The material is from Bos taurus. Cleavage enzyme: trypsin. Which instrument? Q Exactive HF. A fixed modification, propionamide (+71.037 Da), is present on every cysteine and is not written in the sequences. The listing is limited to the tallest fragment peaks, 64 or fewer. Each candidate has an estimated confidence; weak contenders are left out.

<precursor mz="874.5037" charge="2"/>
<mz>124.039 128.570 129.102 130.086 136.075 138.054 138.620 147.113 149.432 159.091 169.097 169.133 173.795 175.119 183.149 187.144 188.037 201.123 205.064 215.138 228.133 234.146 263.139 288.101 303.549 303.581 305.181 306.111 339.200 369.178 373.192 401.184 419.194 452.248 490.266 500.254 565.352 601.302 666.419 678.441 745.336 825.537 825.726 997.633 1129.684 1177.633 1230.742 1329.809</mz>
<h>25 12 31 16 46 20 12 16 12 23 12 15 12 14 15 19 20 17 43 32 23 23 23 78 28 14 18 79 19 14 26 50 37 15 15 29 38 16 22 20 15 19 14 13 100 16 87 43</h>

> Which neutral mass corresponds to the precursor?
1746.993 Da; that is (m/z − 1.00728) times 2.

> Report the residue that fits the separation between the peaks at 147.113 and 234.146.
Delta = 87.033; match: serine (S) (residue mass 87.032).

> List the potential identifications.
GM(ox)TLVTPLQLLLFASK
Probability: 99%
Also possible: n/a

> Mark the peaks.
ion	m/z
y1	147.113
y2	234.146
y3	305.181
y4	452.248
y10	1129.684
y10^2+	565.352
y11	1230.742
y12	1329.809
b2	205.064
b3	306.111
b4	419.194
y1-18	129.102
y1-17	130.086
b3-18	288.101
b4-18	401.184
b5-18	500.254
b6-18	601.302
int. TL-28	187.144
int. VT	201.123
int. TL	215.138
int. PLQ	339.200

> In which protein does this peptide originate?
ATP-dependent RNA helicase A (DHX9, Q28141), residues 1055 to 1070.